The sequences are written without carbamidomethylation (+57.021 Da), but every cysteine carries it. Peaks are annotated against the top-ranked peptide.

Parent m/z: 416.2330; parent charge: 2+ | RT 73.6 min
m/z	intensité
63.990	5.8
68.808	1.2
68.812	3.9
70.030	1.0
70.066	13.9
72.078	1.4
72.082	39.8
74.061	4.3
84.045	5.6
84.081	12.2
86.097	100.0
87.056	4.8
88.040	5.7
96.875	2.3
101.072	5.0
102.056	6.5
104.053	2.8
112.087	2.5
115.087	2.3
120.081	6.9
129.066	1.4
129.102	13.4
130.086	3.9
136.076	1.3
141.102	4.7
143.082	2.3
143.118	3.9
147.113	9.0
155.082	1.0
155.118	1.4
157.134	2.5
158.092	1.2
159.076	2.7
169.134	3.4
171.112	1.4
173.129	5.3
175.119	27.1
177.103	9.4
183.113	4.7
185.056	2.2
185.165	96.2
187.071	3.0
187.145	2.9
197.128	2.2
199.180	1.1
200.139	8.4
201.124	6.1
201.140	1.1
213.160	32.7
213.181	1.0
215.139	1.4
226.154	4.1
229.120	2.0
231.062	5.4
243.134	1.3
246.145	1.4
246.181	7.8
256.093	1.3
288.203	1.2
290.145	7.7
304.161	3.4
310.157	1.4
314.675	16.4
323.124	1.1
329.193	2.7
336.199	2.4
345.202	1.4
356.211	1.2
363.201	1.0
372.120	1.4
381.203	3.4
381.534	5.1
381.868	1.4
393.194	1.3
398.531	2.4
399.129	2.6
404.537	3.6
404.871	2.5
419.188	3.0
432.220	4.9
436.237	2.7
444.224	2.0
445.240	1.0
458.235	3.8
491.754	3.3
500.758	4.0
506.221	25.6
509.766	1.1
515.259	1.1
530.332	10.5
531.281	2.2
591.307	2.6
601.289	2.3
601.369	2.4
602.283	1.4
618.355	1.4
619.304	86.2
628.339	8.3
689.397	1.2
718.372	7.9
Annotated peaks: y1 at 175.119, y2 at 290.145, y3 at 419.188, y4 at 506.221, y5 at 619.304, y5 2+ at 310.157, y6 at 718.372, b2 at 213.160, y1-NH3 at 158.092, y5-H2O at 601.289, y5-NH3 at 602.283, a2 at 185.165, internal LS-CO at 173.129, internal LS-H2O at 183.113, internal LS at 201.124, imm(V) at 72.082, imm(E-H2O) at 84.045, imm(L/I) at 86.097, imm(D) at 88.040, imm(E) at 102.056, imm(R-NH3) at 112.087
Possible sequences: {"LVLSEDR": "99%"}
PTMs: none
Formula: C35H62N10O13
Calculated monoisotopic mass: 830.4498 Da
Share of listed intensity explained: 62%
Cleavages seen: 6 of 6
Measured neutral mass: 830.451 Da
Order taken from the database: none

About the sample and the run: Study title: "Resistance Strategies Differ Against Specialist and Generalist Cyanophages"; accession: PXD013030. Conditions of this sample: organism: Synechococcus; treatment: cyanophage infection. Protease used: trypsin. Recorded with HCD fragmentation (instrument: Q Exactive).